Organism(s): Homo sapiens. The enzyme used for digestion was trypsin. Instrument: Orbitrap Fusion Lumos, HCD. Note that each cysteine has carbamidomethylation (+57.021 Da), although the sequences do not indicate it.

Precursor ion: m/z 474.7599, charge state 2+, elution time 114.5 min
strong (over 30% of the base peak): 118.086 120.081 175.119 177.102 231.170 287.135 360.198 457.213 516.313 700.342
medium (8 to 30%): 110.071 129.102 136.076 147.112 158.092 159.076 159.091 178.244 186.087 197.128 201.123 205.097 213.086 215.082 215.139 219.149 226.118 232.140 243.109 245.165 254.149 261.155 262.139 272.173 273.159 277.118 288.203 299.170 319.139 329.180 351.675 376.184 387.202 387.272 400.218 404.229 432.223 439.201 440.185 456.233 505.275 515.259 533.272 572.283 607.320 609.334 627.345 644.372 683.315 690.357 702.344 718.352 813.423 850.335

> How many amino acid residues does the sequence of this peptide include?
Length: 10 residues.

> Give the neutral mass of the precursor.
947.505 Da, obtained as 2 × (m/z − 1.00728).

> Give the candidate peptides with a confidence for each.
GFGGLTGQIV (confidence 99%)

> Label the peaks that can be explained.
120.081 is Imm-F, 177.102 is a2, 118.086 is y1, 700.342 is b8-H2O, 231.170 is y2, 287.135 is int(TGQ), 404.229 is a5, 515.259 is b6-H2O, 718.352 is b8, 432.223 is b5, 533.272 is b6, 205.097 is b2, 329.180 is int(GGLT), 572.283 is b7-H2O, 505.275 is a6, 813.423 is b9-H2O, 400.218 is int(LTGQ), 299.170 is int(GQI), 319.139 is b4, 690.357 is a8

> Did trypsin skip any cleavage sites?
Missed cleavages: none.

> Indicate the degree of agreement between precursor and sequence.
Taking 474.7611 as the calculated m/z, the error equals -2.5 ppm.

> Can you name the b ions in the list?
b2, b4, b5, b6 and b8.